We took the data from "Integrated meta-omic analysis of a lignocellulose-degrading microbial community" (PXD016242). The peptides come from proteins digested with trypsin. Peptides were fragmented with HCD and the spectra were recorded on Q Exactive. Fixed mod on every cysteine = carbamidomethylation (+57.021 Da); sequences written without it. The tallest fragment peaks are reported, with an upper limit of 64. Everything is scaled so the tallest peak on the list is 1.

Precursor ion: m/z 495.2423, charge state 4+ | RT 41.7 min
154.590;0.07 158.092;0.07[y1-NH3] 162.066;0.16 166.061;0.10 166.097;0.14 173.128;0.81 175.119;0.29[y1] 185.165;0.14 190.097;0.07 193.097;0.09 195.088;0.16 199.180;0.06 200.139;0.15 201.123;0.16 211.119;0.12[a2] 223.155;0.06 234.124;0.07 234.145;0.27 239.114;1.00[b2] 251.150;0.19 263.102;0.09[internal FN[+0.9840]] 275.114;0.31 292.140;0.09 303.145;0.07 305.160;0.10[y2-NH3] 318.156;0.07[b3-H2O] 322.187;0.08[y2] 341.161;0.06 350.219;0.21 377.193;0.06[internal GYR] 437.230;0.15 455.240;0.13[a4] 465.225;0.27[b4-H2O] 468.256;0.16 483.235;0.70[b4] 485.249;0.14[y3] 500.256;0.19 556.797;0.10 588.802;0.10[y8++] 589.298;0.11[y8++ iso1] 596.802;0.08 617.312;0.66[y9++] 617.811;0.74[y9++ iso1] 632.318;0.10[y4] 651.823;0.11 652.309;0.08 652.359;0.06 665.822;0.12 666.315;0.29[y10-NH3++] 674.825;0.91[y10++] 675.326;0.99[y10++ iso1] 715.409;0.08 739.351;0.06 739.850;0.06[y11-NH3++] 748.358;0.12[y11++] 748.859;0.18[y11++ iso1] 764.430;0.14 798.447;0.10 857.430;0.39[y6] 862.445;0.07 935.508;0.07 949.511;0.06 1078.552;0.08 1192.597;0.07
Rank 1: HTPFFN[+0.9840]GYRPQFYFR 0.90
Theoretical neutral mass: 1976.9322 Da
Bonds covered: 10 of 14
Stretches of unproven order: H1-T2, P3-F4, Y8-R9, P10-Q11